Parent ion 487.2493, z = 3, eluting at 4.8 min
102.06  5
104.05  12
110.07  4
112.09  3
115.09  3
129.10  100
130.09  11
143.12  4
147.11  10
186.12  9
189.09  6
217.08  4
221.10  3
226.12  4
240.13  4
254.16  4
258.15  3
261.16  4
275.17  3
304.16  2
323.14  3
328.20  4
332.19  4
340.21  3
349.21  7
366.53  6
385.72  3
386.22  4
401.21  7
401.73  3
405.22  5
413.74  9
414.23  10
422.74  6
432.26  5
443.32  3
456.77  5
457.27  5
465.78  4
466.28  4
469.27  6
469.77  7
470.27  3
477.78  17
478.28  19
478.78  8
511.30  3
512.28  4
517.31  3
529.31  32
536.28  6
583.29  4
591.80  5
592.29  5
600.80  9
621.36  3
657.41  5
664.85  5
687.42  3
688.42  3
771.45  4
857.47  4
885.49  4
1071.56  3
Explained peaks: 147.11 y1 +K | 432.26 y3 +RE | 529.31 y4 +P | 657.41 y5 +K | 771.45 y6 +N | 885.49 y7 +N | 1071.56 y9 +GE | 536.28 y9^2 | 600.80 y10^2 +E | 664.85 y11^2 +K | 129.10 y1-18 | 130.09 y1-17 | 258.15 y2-18 | 511.30 y4-18 | 512.28 y4-17 | 591.80 y10-18^2 | 592.29 y10-17^2 | 102.06 imm(E) | 104.05 imm(M) | 112.09 imm(R-17)
Sequence: MKEGENNKPREK
Certainty: 0.99
Modified residues: none; Precursor mass error: +0.8 ppm; Explained intensity: 50%; Bond coverage: 9 of 11; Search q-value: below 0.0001; Protein: Chromobox protein homolog 5 (Cbx5, Q61686); Protein positions: 73-84; Organism: Mus musculus; Precursor neutral mass: 1458.726 Da; Order not fixed by the main ion series: G4-E5, R10-E11

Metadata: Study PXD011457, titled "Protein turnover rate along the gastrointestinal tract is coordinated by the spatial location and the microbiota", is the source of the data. The sample originates from Mus musculus. Sample conditions: fraction: SAX fraction pH 11. The peptides result from digestion with trypsin. The method of fragmentation was HCD.